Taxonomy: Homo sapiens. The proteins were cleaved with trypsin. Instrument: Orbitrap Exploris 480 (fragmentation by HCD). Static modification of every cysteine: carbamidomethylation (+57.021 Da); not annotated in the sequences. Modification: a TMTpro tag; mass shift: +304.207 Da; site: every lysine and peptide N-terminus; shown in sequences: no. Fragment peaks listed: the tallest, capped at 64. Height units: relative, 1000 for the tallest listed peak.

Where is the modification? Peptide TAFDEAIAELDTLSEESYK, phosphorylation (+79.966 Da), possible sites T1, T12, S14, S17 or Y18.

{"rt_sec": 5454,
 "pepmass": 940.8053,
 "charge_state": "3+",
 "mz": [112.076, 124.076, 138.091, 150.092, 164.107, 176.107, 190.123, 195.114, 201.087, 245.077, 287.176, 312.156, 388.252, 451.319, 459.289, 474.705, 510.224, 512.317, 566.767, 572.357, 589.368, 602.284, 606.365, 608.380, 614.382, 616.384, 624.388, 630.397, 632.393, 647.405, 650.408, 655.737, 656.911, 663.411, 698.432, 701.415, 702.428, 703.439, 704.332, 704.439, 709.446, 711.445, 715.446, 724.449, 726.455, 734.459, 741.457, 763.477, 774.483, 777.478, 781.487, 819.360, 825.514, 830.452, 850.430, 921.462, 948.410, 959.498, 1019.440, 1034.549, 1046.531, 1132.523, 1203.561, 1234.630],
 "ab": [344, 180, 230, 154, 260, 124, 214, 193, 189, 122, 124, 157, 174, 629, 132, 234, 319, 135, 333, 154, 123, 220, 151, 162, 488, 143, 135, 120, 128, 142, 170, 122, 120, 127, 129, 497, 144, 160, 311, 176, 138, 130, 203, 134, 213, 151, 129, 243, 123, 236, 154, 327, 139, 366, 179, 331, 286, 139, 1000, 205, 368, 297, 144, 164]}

b3 at 704.332, b4 at 819.360 and b6 at 1019.440: consistent with T1, not with T12. The fragment evidence, b4 at 819.360, b6 at 1019.440 and y6 at 1046.531, agrees with T1 but not with S14. The site that agrees with y3 at 701.415, b6 at 1019.440 and y6 at 1046.531 is T1 and not S17. The modification lies on T1, hence T[+79.9663]AFDEAIAELDTLSEESYK.

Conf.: 0.90
Identified fragments:
EA internal	201.087
DE internal	245.077
y1	451.319
b2-H3PO4	459.289
y2	614.382
y3	701.415
b3	704.332
b4	819.360
y4	830.452
b5-H3PO4	850.430
b6-H3PO4	921.462
b5	948.410
y5	959.498
b6	1019.440
b7-H3PO4	1034.549
y6	1046.531
b7	1132.523
b8	1203.561
b9-H3PO4	1234.630